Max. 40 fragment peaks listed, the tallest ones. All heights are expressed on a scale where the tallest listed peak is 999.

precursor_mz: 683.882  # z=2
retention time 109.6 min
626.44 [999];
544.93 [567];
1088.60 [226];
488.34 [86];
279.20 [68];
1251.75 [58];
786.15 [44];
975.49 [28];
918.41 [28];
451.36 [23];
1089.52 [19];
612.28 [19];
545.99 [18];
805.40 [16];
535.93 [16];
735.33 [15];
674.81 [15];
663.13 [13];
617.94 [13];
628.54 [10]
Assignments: 279.20 y2 +YP | 805.40 b5 | 918.41 b6 +L | 975.49 b7 +G | 488.34 b7(2+) | 1088.60 b8 +L | 1251.75 b9 +Y | 1089.52 b8 13C
Likeliest peptide: [TMTpro]-LDSGQLGLYP, probability 0.90
Mods: a TMTpro tag on the N-terminus
Monoisotopic mass: 1365.7465 Da
Protein match: Protein kinase C and casein kinase substrate in neurons protein 1 (Pacsin1, Q61644)
Protein positions: 425-434
Protein's organism: Mus musculus
Observed mass: 1365.749 Da
Peptide ends: one end was not made by the enzyme
Stretches of unproven order: L1-Q5

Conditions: The material is from Mus musculus. The digest was prepared with trypsin. The peptide ions were fragmented by CID; the mass spectrometer was Orbitrap Eclipse. Fragment m/z values are accurate only to about 0.5.